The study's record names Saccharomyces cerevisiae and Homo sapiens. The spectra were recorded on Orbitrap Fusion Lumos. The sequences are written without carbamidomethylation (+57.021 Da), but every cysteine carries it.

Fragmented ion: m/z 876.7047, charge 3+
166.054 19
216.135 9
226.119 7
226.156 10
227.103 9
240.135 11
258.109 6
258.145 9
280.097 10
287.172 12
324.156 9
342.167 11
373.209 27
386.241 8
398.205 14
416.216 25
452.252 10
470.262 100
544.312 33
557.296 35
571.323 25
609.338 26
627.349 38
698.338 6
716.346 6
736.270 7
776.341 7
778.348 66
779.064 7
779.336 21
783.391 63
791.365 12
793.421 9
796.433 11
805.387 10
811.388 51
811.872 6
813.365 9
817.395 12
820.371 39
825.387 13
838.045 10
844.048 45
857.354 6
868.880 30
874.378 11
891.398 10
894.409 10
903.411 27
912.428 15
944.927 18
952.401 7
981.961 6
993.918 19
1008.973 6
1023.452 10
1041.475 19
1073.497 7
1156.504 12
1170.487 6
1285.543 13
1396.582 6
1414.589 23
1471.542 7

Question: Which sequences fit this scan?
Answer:
1. ASKEKT(ph)PS(ph)PKEEDEEPESPPEK (99%)

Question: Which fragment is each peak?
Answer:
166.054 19 ?
216.135 9 int SK
226.119 7 ?
226.156 10 int PK
227.103 9 int EP
240.135 11 ?
258.109 6 ?
258.145 9 y2-H2O
280.097 10 ?
287.172 12 b3
324.156 9 int PPE
342.167 11 ?
373.209 27 y3
386.241 8 int KEK
398.205 14 b4-H2O
416.216 25 b4
452.252 10 y4-H2O
470.262 100 y4
544.312 33 b5
557.296 35 y5
571.323 25 ?
609.338 26 ?
627.349 38 b6-H3PO4
698.338 6 ?
716.346 6 ?
736.270 7 ?
776.341 7 ?
778.348 66 ?
779.064 7 ?
779.336 21 ?
783.391 63 y7
791.365 12 ?
793.421 9 ?
796.433 11 ?
805.387 10 ?
811.388 51 ?
811.872 6 ?
813.365 9 ?
817.395 12 ?
820.371 39 y14²⁺
825.387 13 ?
838.045 10 ?
844.048 45 prec-H3PO4³⁺
857.354 6 ?
868.880 30 ?
874.378 11 b15-H3PO4²⁺
891.398 10 b8-H3PO4
894.409 10 ?
903.411 27 y16-H3PO4²⁺
912.428 15 y8
944.927 18 ?
952.401 7 y16²⁺
981.961 6 ?
993.918 19 y17-H3PO4²⁺
1008.973 6 ?
1023.452 10 ?
1041.475 19 y9
1073.497 7 ?
1156.504 12 y10
1170.487 6 ?
1285.543 13 y11
1396.582 6 y12-H2O
1414.589 23 y12
1471.542 7 ?

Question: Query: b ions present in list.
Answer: b3, b4 and b5.